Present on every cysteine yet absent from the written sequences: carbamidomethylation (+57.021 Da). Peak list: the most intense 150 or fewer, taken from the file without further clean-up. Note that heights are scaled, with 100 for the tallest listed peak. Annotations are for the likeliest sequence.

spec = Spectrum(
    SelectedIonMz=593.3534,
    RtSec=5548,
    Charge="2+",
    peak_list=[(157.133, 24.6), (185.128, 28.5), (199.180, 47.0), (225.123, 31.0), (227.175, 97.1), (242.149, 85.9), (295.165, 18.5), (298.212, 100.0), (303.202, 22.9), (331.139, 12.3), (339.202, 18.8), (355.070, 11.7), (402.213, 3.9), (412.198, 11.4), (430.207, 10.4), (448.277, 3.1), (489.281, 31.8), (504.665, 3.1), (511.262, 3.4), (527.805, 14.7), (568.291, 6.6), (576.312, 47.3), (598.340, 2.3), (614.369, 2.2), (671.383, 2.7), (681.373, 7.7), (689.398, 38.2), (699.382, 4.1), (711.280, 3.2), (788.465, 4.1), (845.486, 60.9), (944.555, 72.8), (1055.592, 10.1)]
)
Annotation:
303.202,y3
489.281,y4
576.312,y5
689.398,y6
788.465,y7
845.486,y8
944.555,y9
242.149,b2
671.383,y6-H2O
1055.592,y10-NH3
527.805,y10-H2O²⁺
225.123,b2-NH3
331.139,internal SWG
430.207,internal SWGV
Candidate: IQVGVISWGVK - 0.99
Molecular formula: C56H92N14O14
Calculated monoisotopic mass: 1184.6917 Da
Precursor error: +0.4 ppm
Source protein: C3/C5 convertase (LOC106569366, A0ABM3CUK0)
Position in protein: 697-707
Organism: Salmo salar
Stretches of unproven order: I1-Q2, G9-K11

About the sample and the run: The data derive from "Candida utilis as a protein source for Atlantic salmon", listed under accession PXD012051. Species of origin: Salmo salar. Conditions of this sample: material: blood plasma. Protein cleavage by trypsin. These spectra were measured on Q Exactive.